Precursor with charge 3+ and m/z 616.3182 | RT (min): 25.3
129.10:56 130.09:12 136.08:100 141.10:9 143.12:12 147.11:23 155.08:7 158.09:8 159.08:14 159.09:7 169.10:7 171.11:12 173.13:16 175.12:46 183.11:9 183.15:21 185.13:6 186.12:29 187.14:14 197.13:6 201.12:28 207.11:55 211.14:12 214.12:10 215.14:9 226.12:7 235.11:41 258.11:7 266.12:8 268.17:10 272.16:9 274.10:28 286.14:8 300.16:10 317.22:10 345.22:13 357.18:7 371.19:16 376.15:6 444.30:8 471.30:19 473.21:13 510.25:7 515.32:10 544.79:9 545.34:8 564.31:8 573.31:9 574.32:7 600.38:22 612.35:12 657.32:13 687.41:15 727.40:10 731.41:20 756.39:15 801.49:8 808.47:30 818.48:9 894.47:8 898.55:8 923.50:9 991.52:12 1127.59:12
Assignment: YAVTGDLGFDPVHQTVK, very likely, 90%
Modified residues: none; Theoretical neutral mass: 1845.9261 Da; Share of listed intensity explained: 39%; Bond coverage: 6 of 16; Protein match: Aconitate hydratase A (acnA, A0A0K2G845); Position in protein: 470-486; Species: Nitrospira moscoviensis; Measured neutral mass: 1845.933 Da
Peak assignments:
- 129.10: y1-H2O
- 130.09: y1-NH3
- 136.08: immonium Y
- 147.11: y1
- 207.11: a2
- 235.11: b2
- 272.16: int. AVT
- 274.10: int. TGD
- 286.14: int. GDL
- 612.35: y5
- 808.47: y7
- 923.50: y8
- 1127.59: y10

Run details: The material is from Nitrospira moscoviensis. Conditions of this sample: strain: M-1; genome: NZ_CP011801.1; material: cells; medium: NOB mineral salts medium with nitrite; setting: membrane bioreactor, steady state; extract: membrane protein fraction (DDM solubilised). Protease used: trypsin. Instrument of acquisition: Q Exactive.